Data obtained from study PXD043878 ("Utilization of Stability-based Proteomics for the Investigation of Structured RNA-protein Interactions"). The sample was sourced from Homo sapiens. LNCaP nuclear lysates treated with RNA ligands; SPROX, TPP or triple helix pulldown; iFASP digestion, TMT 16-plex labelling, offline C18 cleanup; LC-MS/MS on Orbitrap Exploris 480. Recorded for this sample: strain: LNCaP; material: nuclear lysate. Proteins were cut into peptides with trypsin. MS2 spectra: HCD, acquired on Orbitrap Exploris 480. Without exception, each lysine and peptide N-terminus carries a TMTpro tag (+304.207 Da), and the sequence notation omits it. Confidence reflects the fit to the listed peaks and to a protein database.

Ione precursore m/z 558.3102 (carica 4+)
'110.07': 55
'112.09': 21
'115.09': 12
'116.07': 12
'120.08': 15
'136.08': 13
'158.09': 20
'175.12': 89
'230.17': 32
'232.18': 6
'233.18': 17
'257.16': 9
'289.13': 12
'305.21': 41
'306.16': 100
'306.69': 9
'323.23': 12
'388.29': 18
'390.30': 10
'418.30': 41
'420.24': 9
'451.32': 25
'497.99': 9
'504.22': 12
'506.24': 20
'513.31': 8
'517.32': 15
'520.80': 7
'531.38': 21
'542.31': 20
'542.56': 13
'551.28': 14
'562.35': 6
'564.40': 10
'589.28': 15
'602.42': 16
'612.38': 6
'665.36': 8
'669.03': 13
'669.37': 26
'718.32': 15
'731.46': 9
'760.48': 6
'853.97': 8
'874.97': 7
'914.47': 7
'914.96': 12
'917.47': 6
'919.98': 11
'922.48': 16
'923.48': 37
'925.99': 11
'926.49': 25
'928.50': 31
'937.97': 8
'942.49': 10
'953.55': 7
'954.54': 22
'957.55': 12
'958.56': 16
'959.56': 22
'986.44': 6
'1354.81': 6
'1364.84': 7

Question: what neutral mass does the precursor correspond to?
From (m/z − 1.00728) × 4 we get 2229.212 Da.

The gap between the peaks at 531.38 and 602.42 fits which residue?
The gap is 71.04, which matches alanine (A), residue mass 71.04.

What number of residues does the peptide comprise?
Its length is 13 residues.

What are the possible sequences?
LLAEKEREM[Oxidation]AEMR (confidence 99%)

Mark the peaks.
mz,ion
112.09,Imm-R-NH3
158.09,y1-NH3
175.12,y1
289.13,y2-NH3
305.21,whole tag
306.16,y2
390.30,a1
418.30,b1
504.22,internal REM[Oxidation]A
506.24,y4
531.38,b2
542.31,precursor-CH4SO 4+
542.56,precursor-CH4SO 4+ isotope
589.28,y5-CH4SO
602.42,b3
718.32,y6-CH4SO
731.46,b4